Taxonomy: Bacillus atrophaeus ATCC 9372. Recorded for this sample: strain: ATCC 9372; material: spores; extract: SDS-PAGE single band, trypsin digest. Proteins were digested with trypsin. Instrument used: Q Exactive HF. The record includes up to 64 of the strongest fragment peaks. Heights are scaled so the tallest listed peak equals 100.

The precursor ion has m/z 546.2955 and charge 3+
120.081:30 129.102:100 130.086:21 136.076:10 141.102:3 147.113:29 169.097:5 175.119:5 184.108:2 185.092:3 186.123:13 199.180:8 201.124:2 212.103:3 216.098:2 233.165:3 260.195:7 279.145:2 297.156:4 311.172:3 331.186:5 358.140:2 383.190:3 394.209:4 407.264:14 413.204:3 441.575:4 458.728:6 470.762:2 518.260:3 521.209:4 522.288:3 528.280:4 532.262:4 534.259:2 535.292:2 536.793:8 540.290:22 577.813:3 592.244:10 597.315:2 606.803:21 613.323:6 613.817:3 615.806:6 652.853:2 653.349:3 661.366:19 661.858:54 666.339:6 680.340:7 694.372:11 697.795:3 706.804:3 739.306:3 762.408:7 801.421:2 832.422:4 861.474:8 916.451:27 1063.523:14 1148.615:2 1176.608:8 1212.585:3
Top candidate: EGKPAVDRYVDFLK - secure
Molecular formula: C75H117N19O22 | Monoisotopic mass: 1635.8621 Da | Intensity explained: 65% | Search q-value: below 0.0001 | Protein: Oligopeptidase F (BATR1942_03410, A0ABM5LV82) | Position in protein: 609-622 | Order not shown by the fragments: E1-K3, R8-V10
Peak assignments:
120.081: imm. F
129.102: y1-H2O
130.086: y1-NH3
136.076: imm. Y
141.102: PA-CO internal
147.113: y1
169.097: PA internal
186.123: GK internal
260.195: y2
297.156: b3-H2O
383.190: PAVD internal
394.209: b4-H2O
407.264: y3
441.575: y11^3
470.762: y7^2
522.288: y4
528.280: y8^2
540.290: precursor-H2O^3
577.813: y9^2
606.803: b11-H2O^2
613.323: y10^2
615.806: b11^2
652.853: y11-H2O^2
653.349: y11-NH3^2
661.858: y11^2
680.340: b12-H2O^2
1212.585: b11-H2O